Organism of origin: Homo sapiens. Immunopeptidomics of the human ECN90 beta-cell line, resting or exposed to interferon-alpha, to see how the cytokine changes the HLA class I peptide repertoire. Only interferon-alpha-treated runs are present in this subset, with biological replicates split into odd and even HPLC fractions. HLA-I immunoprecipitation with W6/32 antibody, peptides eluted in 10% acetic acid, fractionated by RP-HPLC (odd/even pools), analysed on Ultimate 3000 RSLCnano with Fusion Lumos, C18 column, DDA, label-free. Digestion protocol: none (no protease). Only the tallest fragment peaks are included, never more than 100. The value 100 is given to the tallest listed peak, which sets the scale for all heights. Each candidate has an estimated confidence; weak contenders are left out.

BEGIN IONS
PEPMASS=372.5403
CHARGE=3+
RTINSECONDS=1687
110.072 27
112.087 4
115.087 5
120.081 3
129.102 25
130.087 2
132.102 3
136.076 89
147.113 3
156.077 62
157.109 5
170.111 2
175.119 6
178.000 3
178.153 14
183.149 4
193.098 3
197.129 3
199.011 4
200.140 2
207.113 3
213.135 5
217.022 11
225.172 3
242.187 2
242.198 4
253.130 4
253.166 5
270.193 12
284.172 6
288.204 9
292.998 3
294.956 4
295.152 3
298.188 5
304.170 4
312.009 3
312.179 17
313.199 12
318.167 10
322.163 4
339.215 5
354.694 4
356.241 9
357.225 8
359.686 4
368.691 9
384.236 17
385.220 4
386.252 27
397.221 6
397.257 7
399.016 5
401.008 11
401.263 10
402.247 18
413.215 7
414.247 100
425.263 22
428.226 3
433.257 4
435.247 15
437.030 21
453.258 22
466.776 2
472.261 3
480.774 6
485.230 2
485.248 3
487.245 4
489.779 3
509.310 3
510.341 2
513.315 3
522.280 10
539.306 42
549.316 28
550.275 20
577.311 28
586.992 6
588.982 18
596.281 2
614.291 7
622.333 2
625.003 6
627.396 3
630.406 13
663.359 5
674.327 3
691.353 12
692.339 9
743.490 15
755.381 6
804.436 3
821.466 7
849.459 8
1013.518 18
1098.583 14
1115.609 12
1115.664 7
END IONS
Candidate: RISGYNIRH (confidence 99%)
Mods: none
Formula: C48H78N18O13
Monoisotopic mass: 1114.5996 Da
Error: -0.5 ppm
Bond coverage: 7 of 8
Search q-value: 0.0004
Measured neutral mass: 1114.599 Da
Residues whose order the peaks leave open: R1-I2
What each peak is: {"414.247": "b4", "136.076": "Imm-Y", "156.077": "y1", "539.306": "y4", "577.311": "b5", "549.316": "a5", "110.072": "Imm-H", "386.252": "a4", "425.263": "y3", "384.236": "internal NIR", "312.179": "y2", "1115.609": "parent", "270.193": "b2", "691.353": "b6", "522.280": "y4-NH3", "357.225": "b3", "397.221": "b4-NH3", "480.774": "b8++", "663.359": "a6", "339.215": "b3-H2O", "253.166": "b2-NH3", "213.135": "y3++", "242.198": "a2", "112.087": "Imm-R-NH3", "295.152": "y2-NH3", "472.261": "b8-NH3++", "674.327": "b6-NH3", "804.436": "b7", "170.111": "b3-H2O++"}